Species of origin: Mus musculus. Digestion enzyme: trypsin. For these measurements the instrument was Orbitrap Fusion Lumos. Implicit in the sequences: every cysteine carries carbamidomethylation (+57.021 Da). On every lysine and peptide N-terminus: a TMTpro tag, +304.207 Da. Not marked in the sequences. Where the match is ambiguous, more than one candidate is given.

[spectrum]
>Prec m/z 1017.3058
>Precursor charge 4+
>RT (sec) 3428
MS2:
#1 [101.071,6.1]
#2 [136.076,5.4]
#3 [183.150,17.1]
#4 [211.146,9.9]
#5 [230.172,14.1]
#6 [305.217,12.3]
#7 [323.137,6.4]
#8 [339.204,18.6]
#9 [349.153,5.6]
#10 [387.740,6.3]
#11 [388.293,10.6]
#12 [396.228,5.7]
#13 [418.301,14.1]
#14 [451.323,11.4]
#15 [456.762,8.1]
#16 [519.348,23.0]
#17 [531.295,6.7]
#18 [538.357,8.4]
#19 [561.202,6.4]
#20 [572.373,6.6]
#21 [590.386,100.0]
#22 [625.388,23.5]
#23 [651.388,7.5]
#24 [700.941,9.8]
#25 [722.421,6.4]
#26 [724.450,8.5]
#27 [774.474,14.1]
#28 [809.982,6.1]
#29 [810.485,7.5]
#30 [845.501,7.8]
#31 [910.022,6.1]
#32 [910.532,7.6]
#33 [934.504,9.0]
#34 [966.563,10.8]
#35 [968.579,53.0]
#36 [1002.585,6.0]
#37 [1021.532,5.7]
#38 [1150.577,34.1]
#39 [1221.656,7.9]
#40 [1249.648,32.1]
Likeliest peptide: LTAPSCSEVPLQGYQQALEASMKPFVSSK
P(correct): 0.99
Competing matches: none in contention
PTMs: only the fixed ones
Formula: C162[13C]21H296N38[15N]6O54S2
Calculated mass: 4065.1737 Da
Error: +5.0 ppm
Intensity explained: 90%
Bond coverage: 18 of 28
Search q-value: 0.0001
Taxon: Mus musculus
Labelled peaks: 101.071 -> immonium Q | 136.076 -> immonium Y | 183.150 -> int PL-CO | 211.146 -> int PL | 305.217 -> cleaved tag | 339.204 -> int PLQ | 349.153 -> int QGY | 396.228 -> int PLQG | 418.301 -> b1 | 451.323 -> y1 | 519.348 -> b2 | 538.357 -> y2 | 561.202 -> int PSCSE | 572.373 -> b3-H2O | 590.386 -> b3 | 625.388 -> y3 | 651.388 -> int SMK | 700.941 -> y7^2 | 722.421 -> int ASMK | 724.450 -> y4 | 774.474 -> b5 | 809.982 -> y9^2 | 810.485 -> y9^2 13C | 845.501 -> y10^2 | 910.022 -> y11^2 | 910.532 -> y11^2 13C | 934.504 -> b6 | 966.563 -> y12^2 | 968.579 -> y6 | 1021.532 -> b7 | 1150.577 -> b8 | 1221.656 -> a9 | 1249.648 -> b9